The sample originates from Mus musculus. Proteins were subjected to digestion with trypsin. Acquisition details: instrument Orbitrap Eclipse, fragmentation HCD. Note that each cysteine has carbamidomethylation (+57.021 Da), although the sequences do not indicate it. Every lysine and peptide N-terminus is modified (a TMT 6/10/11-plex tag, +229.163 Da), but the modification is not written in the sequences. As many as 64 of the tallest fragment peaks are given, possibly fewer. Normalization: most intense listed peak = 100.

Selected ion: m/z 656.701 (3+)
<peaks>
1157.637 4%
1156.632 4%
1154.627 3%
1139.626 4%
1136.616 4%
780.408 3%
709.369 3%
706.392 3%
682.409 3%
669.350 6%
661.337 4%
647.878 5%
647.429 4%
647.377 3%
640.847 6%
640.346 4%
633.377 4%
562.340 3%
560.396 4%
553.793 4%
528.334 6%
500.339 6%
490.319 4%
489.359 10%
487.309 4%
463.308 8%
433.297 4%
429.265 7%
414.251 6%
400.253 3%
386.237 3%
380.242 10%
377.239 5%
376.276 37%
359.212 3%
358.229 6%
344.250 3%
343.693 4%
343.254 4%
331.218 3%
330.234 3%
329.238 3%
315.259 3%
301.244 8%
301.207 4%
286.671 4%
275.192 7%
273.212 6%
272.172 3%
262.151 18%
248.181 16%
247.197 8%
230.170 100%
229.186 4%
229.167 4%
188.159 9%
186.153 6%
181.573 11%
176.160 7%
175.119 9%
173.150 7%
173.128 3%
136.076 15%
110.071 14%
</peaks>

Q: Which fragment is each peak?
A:
376.276  y1 +K
489.359  y2 +L
560.396  y3 +A
647.429  y4 +S
301.207  b1 +A
286.671  b3++ +RD
343.693  b4++ +N
553.793  b8++
661.337  b10++ +TN
669.350  b4-NH3
273.212  a1
136.076  imm Y
230.170  intact tag

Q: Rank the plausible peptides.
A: ARDNISYGTNSALK (confidence 99%)

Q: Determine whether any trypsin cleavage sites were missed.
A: Cleavage was missed after R2, for a total of 1.

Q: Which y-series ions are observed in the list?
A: y1, y2, y3 and y4.